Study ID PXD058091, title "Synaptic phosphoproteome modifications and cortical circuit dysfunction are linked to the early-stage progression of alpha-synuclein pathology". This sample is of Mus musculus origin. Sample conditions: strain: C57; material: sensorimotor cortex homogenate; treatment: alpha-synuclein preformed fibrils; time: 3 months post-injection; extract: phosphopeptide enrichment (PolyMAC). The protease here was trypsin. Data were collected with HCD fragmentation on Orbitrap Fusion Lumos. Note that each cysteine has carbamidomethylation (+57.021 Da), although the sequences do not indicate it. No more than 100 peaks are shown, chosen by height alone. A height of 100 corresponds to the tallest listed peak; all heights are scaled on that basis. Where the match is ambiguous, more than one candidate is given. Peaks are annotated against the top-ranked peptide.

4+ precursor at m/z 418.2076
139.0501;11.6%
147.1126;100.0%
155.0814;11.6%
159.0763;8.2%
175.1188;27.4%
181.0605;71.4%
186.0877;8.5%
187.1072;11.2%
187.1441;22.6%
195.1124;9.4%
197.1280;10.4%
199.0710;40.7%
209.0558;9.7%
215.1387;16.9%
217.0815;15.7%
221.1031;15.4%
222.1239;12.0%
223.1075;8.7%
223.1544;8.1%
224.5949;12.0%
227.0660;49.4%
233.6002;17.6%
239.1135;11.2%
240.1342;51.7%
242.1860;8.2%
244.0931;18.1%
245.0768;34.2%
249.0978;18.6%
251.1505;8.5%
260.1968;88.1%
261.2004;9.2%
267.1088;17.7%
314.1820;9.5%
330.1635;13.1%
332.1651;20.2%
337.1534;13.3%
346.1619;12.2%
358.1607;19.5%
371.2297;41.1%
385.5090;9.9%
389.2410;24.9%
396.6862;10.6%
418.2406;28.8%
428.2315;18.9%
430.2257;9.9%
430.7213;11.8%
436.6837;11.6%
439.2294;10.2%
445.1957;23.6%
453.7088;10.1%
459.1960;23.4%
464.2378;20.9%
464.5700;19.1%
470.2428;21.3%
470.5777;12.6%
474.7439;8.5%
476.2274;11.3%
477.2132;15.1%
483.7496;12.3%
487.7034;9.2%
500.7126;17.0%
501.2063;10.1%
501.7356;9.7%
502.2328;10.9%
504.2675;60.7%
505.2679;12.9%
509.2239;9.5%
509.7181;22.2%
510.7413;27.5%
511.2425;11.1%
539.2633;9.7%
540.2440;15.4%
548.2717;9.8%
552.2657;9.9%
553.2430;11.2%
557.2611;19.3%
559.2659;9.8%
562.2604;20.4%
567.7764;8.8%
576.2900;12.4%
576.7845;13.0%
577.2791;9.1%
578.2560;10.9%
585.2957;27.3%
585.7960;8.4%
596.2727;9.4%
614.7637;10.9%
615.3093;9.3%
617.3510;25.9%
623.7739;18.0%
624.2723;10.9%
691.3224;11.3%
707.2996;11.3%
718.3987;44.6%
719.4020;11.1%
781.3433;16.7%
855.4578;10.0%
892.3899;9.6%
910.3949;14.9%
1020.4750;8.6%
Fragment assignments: 147.1126 [y1]; 217.0815 [a2]; 227.0660 [b2-H2O]; 242.1860 [y2-H2O]; 245.0768 [b2]; 260.1968 [y2]; 261.2004 [y2 M+1]; 314.1820 [int(QKG)]; 330.1635 [int(TID)]; 358.1607 [int(IDE)]; 371.2297 [y3-H2O]; 389.2410 [y3]; 428.2315 [y7++]; 483.7496 [y8-H2O++]; 504.2675 [y4]; 505.2679 [y4 M+1]; 540.2440 [b5-H2O]; 548.2717 [y9-NH3++]; 576.2900 [y10-H2O++]; 576.7845 [y10-NH3++]; 585.2957 [y10++]; 585.7960 [y10++ M+1]; 617.3510 [y5]; 718.3987 [y6]; 719.4020 [y6 M+1]; 855.4578 [y7]
Top hit: EDQKGQEHTIDELK, 0.99
Modifications: none
Molecular formula: C69H112N20O28
Share of listed intensity explained: 38%
Bonds covered: 9 of 13
Residues whose order the peaks leave open: E1-D2, Q3-K4, G5-E7